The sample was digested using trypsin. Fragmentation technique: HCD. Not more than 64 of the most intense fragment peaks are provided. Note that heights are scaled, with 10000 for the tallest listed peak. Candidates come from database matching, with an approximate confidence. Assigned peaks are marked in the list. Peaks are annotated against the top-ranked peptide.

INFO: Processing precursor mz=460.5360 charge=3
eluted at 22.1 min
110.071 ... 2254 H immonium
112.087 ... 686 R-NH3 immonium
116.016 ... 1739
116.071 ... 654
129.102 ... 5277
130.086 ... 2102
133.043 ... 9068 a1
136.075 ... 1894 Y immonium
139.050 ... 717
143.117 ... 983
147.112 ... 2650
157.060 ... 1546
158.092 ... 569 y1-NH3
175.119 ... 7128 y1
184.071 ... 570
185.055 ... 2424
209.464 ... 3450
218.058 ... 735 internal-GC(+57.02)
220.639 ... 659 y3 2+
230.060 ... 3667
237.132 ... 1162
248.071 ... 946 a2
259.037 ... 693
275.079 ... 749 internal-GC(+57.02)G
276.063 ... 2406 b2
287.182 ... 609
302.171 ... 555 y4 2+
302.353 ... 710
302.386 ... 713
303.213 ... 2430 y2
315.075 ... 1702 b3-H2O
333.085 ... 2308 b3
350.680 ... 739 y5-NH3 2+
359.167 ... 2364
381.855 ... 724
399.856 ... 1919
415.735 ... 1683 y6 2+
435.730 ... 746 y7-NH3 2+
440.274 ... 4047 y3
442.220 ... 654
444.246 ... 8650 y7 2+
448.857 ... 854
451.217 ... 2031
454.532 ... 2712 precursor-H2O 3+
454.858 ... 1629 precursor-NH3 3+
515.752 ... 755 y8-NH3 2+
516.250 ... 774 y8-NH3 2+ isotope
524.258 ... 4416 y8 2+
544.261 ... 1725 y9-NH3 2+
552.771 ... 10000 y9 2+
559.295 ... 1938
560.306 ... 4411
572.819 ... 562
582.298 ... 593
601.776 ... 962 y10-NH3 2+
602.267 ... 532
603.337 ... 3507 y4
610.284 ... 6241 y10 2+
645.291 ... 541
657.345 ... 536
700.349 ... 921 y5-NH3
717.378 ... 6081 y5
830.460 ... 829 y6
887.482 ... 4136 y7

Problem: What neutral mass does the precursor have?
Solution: Neutral mass = 3 × (m/z − 1.00728) = 1378.586 Da.

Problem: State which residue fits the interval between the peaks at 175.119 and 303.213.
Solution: Observed difference: 128.094. Matching residue: lysine (K). Residue mass: 128.095.

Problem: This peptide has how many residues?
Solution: 11 residues long.

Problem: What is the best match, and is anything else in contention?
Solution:
1. C(+57.02)DGC(+57.02)GLNYHKR (prob. 99%)

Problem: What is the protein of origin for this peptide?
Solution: Serine/threonine-protein kinase D2 (PRKD2, Q9BZL6), residues 169 to 179.